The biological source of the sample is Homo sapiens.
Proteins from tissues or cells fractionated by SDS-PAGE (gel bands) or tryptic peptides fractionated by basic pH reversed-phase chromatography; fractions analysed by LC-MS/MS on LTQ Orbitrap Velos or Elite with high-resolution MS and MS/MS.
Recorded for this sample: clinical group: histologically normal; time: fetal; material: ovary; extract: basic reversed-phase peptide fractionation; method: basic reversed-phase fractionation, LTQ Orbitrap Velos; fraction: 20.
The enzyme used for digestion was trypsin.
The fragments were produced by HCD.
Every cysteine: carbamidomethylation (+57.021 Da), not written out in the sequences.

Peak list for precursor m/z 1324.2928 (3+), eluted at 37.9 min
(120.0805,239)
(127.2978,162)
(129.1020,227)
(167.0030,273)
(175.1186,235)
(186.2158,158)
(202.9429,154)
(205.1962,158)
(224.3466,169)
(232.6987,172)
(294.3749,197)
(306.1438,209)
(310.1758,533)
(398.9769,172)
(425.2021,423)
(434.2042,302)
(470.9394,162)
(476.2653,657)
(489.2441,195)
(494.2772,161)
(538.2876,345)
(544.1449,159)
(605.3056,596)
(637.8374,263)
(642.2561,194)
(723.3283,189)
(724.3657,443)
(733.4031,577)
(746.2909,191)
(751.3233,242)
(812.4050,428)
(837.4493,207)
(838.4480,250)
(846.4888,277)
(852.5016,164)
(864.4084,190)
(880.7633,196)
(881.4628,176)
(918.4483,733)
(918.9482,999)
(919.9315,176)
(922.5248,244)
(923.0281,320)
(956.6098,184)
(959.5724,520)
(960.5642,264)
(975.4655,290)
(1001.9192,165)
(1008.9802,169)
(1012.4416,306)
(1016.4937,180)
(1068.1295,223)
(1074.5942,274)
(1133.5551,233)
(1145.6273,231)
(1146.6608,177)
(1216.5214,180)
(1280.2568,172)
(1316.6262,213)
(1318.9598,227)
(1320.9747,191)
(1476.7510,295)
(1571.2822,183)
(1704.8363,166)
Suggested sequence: TGFQMWLEENRSNILSDNPDFSDEADIIKEGMIR
Reliability: confident
Mods: none
Molecular formula: C171H264N46O59S2
Theoretical neutral mass: 3969.8513 Da
Precursor error: +1.3 ppm
Taxon: Homo sapiens
Neutral mass: 3969.857 Da
Annotated peaks: {"Imm-F": 120.0805, "y1": 175.1186, "b3": 306.1438, "b4": 434.2042, "y4": 476.2653, "y5": 605.3056, "y11 2+": 637.8374, "a6": 723.3283, "y6": 733.4031, "b6": 751.3233, "y14 2+": 812.4050, "y7": 846.4888, "b7": 864.4084, "y16 2+": 918.4483, "y16 2+ iso1": 918.9482, "y8": 959.5724, "y17 2+": 975.4655, "y9": 1074.5942, "y10": 1145.6273, "y13": 1476.7510}